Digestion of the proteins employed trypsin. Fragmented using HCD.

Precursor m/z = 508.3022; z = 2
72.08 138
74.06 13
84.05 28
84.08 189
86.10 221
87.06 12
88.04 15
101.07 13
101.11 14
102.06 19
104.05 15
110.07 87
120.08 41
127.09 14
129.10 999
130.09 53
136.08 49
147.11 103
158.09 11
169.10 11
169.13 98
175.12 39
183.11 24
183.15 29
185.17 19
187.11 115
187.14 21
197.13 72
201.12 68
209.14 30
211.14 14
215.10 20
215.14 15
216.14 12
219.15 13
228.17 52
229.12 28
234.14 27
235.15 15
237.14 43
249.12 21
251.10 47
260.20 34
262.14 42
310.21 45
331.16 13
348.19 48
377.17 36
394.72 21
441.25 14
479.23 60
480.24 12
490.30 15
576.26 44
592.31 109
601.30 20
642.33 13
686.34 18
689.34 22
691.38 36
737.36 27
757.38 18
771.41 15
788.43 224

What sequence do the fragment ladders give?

At charge 2+, a precursor m/z of 508.3022 gives a neutral mass of 1014.590 Da.

Start at 19.018 (water plus a proton) and follow the y series from the C-terminus:
y1 147.11: +128.09 = K
y2 234.14: +87.03 = S
y3 348.19: +114.05 = N
y4 479.23: +131.04 = M
y5 592.31: +113.08 = L/I
y6 691.38: +99.07 = V
y7 788.43: +97.05 = P
From the last y ion to the whole peptide (MH+): 227.17 = a gap consistent with K + V

Result: [227.17 Da]PVLMNSK, incomplete where a mass is shown. Read L as L or I.

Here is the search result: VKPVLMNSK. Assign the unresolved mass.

227.17: VK, 227.163 by calculation
The whole peptide comes to 1014.590 Da, against 1014.590 measured.

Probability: 0.99
Marked peaks: y1-H2O at 129.10, y7 at 788.43, imm(L/I) at 86.10, imm(K-NH3) at 84.08, imm(V) at 72.08, y5 at 592.31, y1 at 147.11, y4 at 479.23, y1-NH3 at 130.09, b2 at 228.17, y3 at 348.19, internal PVL at 310.21, y6 at 691.38, y2 at 234.14, y7^2 at 394.72, y7-NH3 at 771.41, imm(M) at 104.05, imm(K) at 101.11, b2-NH3 at 211.14, internal PVLM at 441.25, y3-NH3 at 331.16, internal PVLMNS at 642.33, y2-H2O at 216.14, imm(N) at 87.06